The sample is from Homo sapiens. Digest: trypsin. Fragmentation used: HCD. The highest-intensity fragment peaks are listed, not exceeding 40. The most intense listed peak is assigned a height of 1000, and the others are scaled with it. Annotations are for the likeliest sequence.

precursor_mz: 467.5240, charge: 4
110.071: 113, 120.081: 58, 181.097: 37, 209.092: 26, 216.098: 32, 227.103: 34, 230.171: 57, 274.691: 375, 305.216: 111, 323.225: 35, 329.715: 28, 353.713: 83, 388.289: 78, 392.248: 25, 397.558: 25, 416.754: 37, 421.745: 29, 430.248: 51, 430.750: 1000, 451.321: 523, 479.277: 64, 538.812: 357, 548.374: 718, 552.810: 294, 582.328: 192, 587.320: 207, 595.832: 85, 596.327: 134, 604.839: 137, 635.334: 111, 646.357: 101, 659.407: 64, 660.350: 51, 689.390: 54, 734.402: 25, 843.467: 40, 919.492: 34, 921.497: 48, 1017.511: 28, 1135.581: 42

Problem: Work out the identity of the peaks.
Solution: y1 +K[TMTpro] at 451.321 | y2 +P at 548.374 | y2(2+) at 274.691 | b1 +[TMTpro]-S at 392.248 | b4(2+) +GTR at 353.713 | b6(2+) +PG at 430.750 | b7(2+) +P at 479.277 | b8(2+) +F at 552.810 | b9(2+) +S at 596.327 | b10(2+) +Q at 660.350 | y3-NH3 at 659.407 | b4-NH3 at 689.390 | b6-NH3 at 843.467 | b6-H2O(2+) at 421.745 | b9-H2O(2+) at 587.320 | SQ internal at 216.098 | immonium F at 120.081 | tag ion at 305.216

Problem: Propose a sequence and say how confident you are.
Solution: [TMTpro]-SGTRPGPFSQPK[TMTpro]
Chance of being right: 99%

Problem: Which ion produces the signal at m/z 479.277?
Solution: m/z 479.277, ion b7(2+), the first 7 residues (SGTRPGP), charge 2+.

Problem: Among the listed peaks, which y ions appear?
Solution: y1 and y2.